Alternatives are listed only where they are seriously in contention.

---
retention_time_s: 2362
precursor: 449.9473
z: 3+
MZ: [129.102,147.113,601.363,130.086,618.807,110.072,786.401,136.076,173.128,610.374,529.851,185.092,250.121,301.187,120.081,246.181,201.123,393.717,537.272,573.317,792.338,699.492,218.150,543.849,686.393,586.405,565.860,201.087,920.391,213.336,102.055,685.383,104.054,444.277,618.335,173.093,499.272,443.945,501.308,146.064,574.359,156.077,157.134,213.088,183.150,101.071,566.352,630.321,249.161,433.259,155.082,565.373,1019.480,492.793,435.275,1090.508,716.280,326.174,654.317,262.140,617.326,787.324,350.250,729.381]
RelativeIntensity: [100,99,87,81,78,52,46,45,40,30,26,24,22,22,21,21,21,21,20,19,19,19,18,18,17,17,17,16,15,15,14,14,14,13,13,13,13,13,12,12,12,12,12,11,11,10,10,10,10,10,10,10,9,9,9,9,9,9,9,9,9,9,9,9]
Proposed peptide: TVHRLRLPLDK
ID confidence: fairly confident, 90%
Modifications: none; Chemical formula: C60H106N20O15; Precursor error: +4.0 ppm; Explained intensity: 39%; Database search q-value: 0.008; Protein: Plectin (Plec, Q9QXS1); Protein's organism: Mus musculus; Order not fixed by the main ion series: T1-V2, H3-L9
Explained peaks: 110.072 is imm H, 129.102 is y1-18, 130.086 is y1-17, 147.113 is y1, 173.128 is a2, 201.123 is b2, 262.140 is y2, 326.174 is internal PLD, 443.945 is parent-18^3+, 444.277 is parent-18^3+ 13C, 543.849 is b9^2+, 574.359 is y9^2+, 601.363 is b10^2+

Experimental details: The sample material stems from Mus musculus. The digesting enzyme was trypsin. The instrument was Q Exactive HF, and the fragmentation method was HCD.